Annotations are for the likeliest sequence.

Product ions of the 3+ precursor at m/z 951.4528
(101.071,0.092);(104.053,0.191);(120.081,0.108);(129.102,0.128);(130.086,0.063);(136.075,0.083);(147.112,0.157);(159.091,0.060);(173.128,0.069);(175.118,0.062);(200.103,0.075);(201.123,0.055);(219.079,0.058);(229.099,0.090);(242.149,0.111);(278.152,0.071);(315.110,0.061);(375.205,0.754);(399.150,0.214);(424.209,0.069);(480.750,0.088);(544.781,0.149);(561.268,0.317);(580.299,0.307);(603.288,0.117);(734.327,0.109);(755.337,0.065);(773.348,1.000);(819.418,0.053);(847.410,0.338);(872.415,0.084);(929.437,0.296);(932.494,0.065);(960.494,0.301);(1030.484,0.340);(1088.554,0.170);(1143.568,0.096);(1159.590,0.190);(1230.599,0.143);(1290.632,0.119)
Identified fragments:
y1 +K: 147.112
y2 +M: 278.152
y3 +P: 375.205
y5 +GE: 561.268
y7 +PD: 773.348
y8 +V: 872.415
y9 +G: 929.437
y10 +T: 1030.484
y11 +I: 1143.568
y12 +S: 1230.599
b5: 603.288
b6 +M: 734.327
b7 +L: 847.410
b7++: 424.209
b8 +I: 960.494
b8++: 480.750
b9 +Q: 1088.554
b9++: 544.781
b10 +A: 1159.590
b10++: 580.299
b11 +M: 1290.632
y1-H2O: 129.102
y1-NH3: 130.086
y7-H2O: 755.337
a7: 819.418
a8: 932.494
internal SI-CO: 173.128
internal QA: 200.103
internal SI: 201.123
internal SM: 219.079
internal PM: 229.099
internal IQ: 242.149
internal PDGE: 399.150
Imm-Q: 101.071
Imm-M: 104.053
Imm-Y: 136.075
What it could be:
1) RPAYDMLIQAMGGSMSITGVPDGEPMK 0.99
Elemental formula: C121H198N32O39S4 | Calculated mass: 2851.3377 Da | Share of listed intensity explained: 96% | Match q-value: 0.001 | From protein: CoA transferase (PCOR1329_LOCUS71042, A0ABN9WVT7) | Order taken from the database: R1-D5, G12-M15, P21-D22, G23-E24

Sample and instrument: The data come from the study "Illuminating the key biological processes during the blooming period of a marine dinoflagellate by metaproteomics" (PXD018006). Organism of origin: Prorocentrum donghaiense. Sample conditions: material: cells (field phytoplankton); setting: coastal sea, dinoflagellate bloom area; extract: tryptic peptides, high-pH reversed-phase fraction. The digest was prepared with trypsin. Setup: Q Exactive HF, HCD.